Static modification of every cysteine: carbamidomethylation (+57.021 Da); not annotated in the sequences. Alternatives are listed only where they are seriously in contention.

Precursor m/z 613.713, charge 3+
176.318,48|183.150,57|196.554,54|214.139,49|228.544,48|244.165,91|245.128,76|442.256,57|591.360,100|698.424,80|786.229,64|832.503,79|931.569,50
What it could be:
1. ALVHGIIAGVPIPFPIPK - probable
Modified residues: none
Chemical formula: C91H147N21O19
Backbone bonds with an ion: 5 of 17
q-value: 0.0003
Species: Sparus aurata
Order not shown by the fragments: A1-I6, I7-G9, P11-I12, P13-I16, P17-K18
Marked peaks: 244.165 (y2), 245.128 (int. PF), 591.360 (b6), 698.424 (y6), 832.503 (b9), 931.569 (b10)

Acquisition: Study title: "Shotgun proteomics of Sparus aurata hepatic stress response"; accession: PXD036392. Sample: Sparus aurata. The enzyme used for digestion was trypsin. What were the spectra measured on? Q Exactive.